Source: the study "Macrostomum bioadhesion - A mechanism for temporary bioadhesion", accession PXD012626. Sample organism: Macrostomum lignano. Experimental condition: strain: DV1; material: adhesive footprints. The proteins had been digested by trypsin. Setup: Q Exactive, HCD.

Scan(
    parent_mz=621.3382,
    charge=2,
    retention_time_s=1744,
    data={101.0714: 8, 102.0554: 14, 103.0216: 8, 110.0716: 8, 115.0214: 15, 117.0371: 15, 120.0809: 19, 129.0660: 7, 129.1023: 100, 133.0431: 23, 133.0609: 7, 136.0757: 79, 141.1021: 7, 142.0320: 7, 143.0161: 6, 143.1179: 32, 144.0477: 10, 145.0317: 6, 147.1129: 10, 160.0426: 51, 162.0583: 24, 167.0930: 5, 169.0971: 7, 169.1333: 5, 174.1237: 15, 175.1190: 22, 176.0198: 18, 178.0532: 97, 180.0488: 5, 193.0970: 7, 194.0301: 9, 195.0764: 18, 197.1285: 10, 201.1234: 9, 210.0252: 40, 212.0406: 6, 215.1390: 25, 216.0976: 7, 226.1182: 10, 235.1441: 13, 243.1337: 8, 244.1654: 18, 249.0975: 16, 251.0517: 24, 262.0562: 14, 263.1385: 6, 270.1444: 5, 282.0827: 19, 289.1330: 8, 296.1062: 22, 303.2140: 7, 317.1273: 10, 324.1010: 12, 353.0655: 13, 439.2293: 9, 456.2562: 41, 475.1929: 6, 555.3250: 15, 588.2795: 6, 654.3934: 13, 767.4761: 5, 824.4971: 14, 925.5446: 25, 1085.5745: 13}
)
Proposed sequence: [Carbamidomethyl]-VC[Carbamidomethyl]TGLVVPPSR
Assignment confidence: fairly confident, 90%
Not ruled out: n/a
Modifications: carbamidomethylation on the N-terminus and carbamidomethylation on C2
Molecular formula: C53H92N16O16S
Monoisotopic mass: 1240.6598 Da
Intensity explained: 28%
Cleavages seen: 8 of 10
Precursor neutral mass: 1240.662 Da
Fragment matches:
y1: 175.12
y4: 456.26
y5: 555.33
y6: 654.39
y7: 767.48
y8: 824.50
y9: 925.54
y10: 1085.57
b2: 317.13
b4: 475.19
b5: 588.28
y4-NH3: 439.23
a1: 129.10
a2: 289.13
Imm-C(cam): 133.04